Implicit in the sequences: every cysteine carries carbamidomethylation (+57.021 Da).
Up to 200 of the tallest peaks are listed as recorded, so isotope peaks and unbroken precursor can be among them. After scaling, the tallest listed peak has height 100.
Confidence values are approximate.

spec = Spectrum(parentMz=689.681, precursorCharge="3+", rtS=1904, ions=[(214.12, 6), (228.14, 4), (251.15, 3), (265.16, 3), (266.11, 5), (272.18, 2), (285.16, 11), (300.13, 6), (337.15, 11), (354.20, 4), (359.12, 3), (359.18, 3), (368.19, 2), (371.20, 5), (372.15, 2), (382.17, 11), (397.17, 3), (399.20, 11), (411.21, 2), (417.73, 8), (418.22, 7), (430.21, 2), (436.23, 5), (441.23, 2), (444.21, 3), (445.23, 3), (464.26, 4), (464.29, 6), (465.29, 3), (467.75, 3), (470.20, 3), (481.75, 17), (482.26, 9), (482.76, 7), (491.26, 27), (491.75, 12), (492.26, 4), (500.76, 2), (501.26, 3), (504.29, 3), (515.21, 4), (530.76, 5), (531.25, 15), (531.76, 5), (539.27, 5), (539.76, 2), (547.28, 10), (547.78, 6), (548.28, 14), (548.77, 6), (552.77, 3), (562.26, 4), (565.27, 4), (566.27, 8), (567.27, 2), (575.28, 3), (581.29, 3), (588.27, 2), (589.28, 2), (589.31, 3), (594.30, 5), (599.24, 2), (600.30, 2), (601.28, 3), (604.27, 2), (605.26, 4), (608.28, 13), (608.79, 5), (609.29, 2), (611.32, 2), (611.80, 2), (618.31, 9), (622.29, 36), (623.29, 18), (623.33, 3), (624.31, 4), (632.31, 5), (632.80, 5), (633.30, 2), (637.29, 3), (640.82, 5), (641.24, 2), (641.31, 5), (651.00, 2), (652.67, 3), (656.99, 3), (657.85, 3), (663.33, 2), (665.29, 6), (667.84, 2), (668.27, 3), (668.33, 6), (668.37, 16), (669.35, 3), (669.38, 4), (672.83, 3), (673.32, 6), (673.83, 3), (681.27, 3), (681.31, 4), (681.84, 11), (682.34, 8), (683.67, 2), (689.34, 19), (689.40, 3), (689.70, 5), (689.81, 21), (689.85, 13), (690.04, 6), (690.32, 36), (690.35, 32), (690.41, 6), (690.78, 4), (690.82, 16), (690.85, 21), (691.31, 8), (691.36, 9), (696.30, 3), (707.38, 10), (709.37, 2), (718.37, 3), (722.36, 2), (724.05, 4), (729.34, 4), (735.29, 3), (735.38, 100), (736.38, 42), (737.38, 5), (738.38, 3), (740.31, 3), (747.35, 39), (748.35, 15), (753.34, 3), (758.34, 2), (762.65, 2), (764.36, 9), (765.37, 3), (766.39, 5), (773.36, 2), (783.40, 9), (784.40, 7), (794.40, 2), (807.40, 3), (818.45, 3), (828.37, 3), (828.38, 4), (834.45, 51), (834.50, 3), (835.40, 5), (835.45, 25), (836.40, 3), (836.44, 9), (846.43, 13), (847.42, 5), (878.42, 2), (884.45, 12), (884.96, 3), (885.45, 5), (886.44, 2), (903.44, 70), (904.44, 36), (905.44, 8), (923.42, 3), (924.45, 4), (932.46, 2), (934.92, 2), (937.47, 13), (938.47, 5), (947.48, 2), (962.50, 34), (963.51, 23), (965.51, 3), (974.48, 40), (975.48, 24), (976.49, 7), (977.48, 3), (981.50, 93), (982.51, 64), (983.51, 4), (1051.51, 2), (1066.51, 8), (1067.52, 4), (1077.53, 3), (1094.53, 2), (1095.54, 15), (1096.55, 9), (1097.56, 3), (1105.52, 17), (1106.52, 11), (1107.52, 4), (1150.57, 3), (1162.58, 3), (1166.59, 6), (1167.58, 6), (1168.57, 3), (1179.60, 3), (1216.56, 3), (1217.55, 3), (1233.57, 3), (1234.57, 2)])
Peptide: LHANEGIVQMAGVEDNLEK
Assignment confidence: fairly high
Next best: none close
PTMs: none | Calculated mass: 2066.0103 Da | Explained intensity: 44% | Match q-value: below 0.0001 | Order not shown by the fragments: L1-H2, A3-N4, D15-K19
Peak identities:
228.14	internal VQ
251.15	b2
359.12	internal EDN
359.18	internal VQM
368.19	b7(2+)
372.15	internal ANEG
417.73	b8(2+)
418.22	b4-H2O
430.21	internal VQMA
436.23	b4
481.75	b9(2+)
482.26	b9(2+) M+1
482.76	b9(2+) M+2
547.28	b10(2+)
547.78	b10(2+) M+1
565.27	b5
594.30	a6
600.30	y5-H2O
601.28	y5-NH3
605.26	b6-NH3
608.28	y11-H2O(2+)
608.79	y11-H2O(2+) M+1
618.31	y5
622.29	b6
623.29	b6 M+1
683.67	prec-H2O(3+)
707.38	a7
729.34	y6-H2O
735.38	b7
736.38	b7 M+1
737.38	b7 M+2
738.38	b7 M+3
747.35	y6
748.35	y6 M+1
807.40	y15-H2O(2+)
834.45	b8
835.45	b8 M+1
846.43	y7
903.44	y8
904.44	y8 M+1
905.44	y8 M+2
962.50	b9
963.51	b9 M+1
974.48	y9
975.48	y9 M+1
976.49	y9 M+2
977.48	y9 M+3
1105.52	y10
1106.52	y10 M+1
1107.52	y10 M+2
1233.57	y11
1234.57	y11 M+1
Probable second peptide in the scan: VNANPTDGFFVAK, 2+, precursor 690.35. Ions: b3 285.16, b4 399.20, y4 464.29, y6 668.37, y7 783.40, y8 884.45, y9 981.50, y10 1095.54, y11 1166.59

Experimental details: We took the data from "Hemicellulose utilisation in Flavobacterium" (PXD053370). Sample origin: Flavobacterium sp. F52. Digestion was done with trypsin. MS instrument: Orbitrap Fusion.